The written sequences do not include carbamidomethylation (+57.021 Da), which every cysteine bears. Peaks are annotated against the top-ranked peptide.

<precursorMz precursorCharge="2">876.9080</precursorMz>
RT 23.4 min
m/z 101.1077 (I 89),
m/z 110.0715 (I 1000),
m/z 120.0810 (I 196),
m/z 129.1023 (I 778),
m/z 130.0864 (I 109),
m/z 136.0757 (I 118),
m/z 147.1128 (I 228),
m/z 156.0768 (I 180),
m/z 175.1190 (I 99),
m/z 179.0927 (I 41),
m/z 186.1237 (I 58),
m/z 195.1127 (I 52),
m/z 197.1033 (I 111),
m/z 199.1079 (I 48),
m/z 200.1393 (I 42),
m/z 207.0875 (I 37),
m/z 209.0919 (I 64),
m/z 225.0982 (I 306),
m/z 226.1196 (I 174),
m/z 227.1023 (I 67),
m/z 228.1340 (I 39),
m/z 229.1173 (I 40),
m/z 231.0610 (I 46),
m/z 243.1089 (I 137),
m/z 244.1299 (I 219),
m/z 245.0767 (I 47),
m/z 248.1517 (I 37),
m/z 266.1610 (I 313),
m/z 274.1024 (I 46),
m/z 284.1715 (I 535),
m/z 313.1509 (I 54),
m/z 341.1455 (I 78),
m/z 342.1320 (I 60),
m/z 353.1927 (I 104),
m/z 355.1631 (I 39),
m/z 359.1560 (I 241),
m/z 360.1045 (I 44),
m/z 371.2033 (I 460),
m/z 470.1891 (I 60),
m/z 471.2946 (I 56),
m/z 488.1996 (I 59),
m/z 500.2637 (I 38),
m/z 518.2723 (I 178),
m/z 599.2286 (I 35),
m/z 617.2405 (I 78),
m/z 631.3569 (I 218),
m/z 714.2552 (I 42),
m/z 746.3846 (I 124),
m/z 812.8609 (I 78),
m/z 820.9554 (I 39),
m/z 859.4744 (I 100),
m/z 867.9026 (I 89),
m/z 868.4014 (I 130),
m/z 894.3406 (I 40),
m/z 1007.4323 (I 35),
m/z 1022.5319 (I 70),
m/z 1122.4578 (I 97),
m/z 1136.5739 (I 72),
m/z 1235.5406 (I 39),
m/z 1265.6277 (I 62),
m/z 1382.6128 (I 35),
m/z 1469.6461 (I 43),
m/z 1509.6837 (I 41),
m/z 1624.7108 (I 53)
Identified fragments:
147.1128  y1
284.1715  y2
371.2033  y3
518.2723  y4
631.3569  y5
746.3846  y6
859.4744  y7
1022.5319  y8
1136.5739  y9
1265.6277  y10
1509.6837  y12
1624.7108  y13
812.8609  y13^2+
244.1299  b2
359.1560  b3
488.1996  b4
617.2405  b5
894.3406  b7
1007.4323  b8
1122.4578  b9
1235.5406  b10
1382.6128  b11
1469.6461  b12
129.1023  y1-H2O
130.0864  y1-NH3
266.1610  y2-H2O
353.1927  y3-H2O
500.2637  y4-H2O
226.1196  b2-H2O
227.1023  b2-NH3
341.1455  b3-H2O
342.1320  b3-NH3
470.1891  b4-H2O
599.2286  b5-H2O
714.2552  b6-NH3
101.1077  a1
867.9026  precursor-H2O^2+
868.4014  precursor-NH3^2+
197.1033  SH-CO internal
207.0875  SH-H2O internal
225.0982  SH internal
229.1173  LD internal
231.0610  DD internal
245.0767  DE internal
360.1045  DDE internal
110.0715  Imm-H
120.0810  Imm-F
136.0757  Imm-Y
Proposed peptide: KDDEENYLDLFSHK
Reliability: high, 99%
Error: +0.7 ppm | Matched intensity: 87% | From protein: KH domain-containing, RNA-binding, signal transduction-associated protein 1 (KHDRBS1, Q07666) | Measured neutral mass: 1751.801 Da | Residues the ladder does not order: none

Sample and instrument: Organism: Homo sapiens. Conditions of this sample: extract: immunoprecipitate, in-gel digest. Peptides were produced with trypsin as the protease. Spectra were recorded on Q Exactive using HCD fragmentation.